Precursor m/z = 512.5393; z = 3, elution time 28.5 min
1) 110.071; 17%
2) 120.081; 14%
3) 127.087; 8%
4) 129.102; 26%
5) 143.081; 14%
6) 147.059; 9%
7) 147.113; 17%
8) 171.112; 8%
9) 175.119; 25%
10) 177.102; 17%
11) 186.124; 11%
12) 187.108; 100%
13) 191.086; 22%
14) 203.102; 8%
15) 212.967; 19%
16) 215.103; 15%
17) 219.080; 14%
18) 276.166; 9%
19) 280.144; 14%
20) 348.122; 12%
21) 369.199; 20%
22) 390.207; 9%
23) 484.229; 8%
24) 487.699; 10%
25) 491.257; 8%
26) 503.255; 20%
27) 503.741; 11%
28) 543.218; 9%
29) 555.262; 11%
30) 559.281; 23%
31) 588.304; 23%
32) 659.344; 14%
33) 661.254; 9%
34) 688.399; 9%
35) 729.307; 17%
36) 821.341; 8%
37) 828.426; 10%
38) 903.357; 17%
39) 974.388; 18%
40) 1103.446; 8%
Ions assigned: y1 at 175.119, y3 at 369.199, y4 at 484.229, y5 at 555.262, y6 at 729.307, y7 at 903.357, y8 at 974.388, y8 2+ at 487.699, y9 at 1103.446, y11 2+ at 661.254, b2 at 215.103, y9-H2O 2+ at 543.218, a2 at 187.108, int. SM-CO at 191.086, int. SM at 219.080, int. SME at 348.122, immonium H at 110.071
Top candidate: DVSMEAC[+71.0371]C[+71.0371]ADGHR
Confidence in the match: firm, 99%
Mass error: -0.1 ppm
Matched intensity: 52%
From protein: Fibulin-1 (FBLN1, A0A3Q1MJB2)
Residues: 30-42
Organism: Bos taurus
Neutral mass: 1534.596 Da
Stretches of unproven order: D1-V2, S3-M4, G11-H12

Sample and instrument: The analysed material came from Bos taurus. Digested with trypsin. Instrument | Q Exactive HF.